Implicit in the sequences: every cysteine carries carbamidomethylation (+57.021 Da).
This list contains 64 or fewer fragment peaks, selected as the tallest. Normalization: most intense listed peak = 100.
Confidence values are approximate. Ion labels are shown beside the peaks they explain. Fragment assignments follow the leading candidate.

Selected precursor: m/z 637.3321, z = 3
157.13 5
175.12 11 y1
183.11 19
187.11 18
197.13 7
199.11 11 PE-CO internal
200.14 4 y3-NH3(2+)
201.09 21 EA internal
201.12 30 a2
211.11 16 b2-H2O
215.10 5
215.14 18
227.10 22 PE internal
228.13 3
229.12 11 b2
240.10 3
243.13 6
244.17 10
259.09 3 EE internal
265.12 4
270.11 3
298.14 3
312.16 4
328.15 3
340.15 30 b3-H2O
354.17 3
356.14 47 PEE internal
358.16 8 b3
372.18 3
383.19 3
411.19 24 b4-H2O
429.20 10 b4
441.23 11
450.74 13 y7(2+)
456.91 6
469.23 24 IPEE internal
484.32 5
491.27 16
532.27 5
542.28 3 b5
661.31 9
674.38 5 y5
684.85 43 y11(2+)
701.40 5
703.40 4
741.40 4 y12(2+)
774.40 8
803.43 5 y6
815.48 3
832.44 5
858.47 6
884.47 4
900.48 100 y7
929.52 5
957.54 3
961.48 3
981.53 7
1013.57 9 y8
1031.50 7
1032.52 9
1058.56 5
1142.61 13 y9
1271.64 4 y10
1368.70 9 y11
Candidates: {"EVEAIPEEIPEEEIKR": 0.99}
Formula: C83H136N20O31
Calculated monoisotopic mass: 1908.9680 Da
Bonds covered: 11 of 15
Protein match: Ribonuclease R (rnr, O67834)
Protein positions: 224-239
Protein's organism: Aquifex aeolicus
Order not fixed by the main ion series: E1-V2, E12-K15
Probable second peptide in the scan: EIEQLEDELR (2+), giving 243.13 b2; 372.18 b3; 532.27 y4; 661.31 y5; 774.40 y6; 1031.50 y8

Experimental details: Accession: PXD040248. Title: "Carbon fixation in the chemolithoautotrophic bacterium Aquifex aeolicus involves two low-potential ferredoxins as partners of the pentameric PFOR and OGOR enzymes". In terms of species, the sample is from Aquifex aeolicus. Experimental condition: strain: VF5; material: cells; medium: SME mineral medium with thiosulfate under H2/CO2; time: late exponential phase; extract: total protein extract (5% SDS), S-Trap digestion. The enzyme used for digestion was trypsin. Measured on Q Exactive (HCD).